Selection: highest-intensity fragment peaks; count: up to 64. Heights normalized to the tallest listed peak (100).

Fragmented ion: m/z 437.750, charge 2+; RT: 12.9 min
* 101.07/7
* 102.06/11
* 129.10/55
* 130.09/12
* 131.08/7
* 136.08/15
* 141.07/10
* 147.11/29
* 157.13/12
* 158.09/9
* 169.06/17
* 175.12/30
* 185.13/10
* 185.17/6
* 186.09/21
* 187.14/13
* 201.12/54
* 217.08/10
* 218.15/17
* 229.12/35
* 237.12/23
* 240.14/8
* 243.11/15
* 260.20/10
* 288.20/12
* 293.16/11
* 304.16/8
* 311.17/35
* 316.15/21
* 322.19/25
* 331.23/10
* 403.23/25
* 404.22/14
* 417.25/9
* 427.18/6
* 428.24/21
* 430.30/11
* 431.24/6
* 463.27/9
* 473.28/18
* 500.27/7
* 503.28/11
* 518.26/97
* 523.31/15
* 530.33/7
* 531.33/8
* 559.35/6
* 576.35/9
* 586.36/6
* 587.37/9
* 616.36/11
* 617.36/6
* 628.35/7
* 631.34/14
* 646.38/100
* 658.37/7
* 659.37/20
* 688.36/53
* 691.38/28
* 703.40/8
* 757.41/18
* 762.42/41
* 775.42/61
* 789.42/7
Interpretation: VESEVLAK (99%)
Formula: C38H67N9O14 | Bond coverage: 7 of 7 | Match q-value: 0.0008 | Protein: Acetyl-coenzyme A carboxylase carboxyl transferase subunit beta (accD, F0RB84) | Organism: Cellulophaga lytica | Cleavage: one end was not made by the enzyme | Residues whose order the peaks leave open: none
Matched peaks: 102.06 -> Imm-E, 129.10 -> y1-18, 130.09 -> y1-17, 147.11 -> y1, 201.12 -> a2, 218.15 -> y2, 229.12 -> b2, 316.15 -> b3, 331.23 -> y3, 427.18 -> b4-18, 430.30 -> y4, 559.35 -> y5, 646.38 -> y6, 757.41 -> y7-18, 775.42 -> y7

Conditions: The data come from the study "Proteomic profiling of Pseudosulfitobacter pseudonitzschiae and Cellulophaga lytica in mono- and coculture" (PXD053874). The study covers Cellulophaga lytica and Pseudosulfitobacter pseudonitzschiae. Sample details: material: cells from agar colonies; medium: RMAR agar (1.2% agar). Proteolysis was carried out with trypsin. Fragment spectra were generated by HCD and measured on Orbitrap Exploris 480.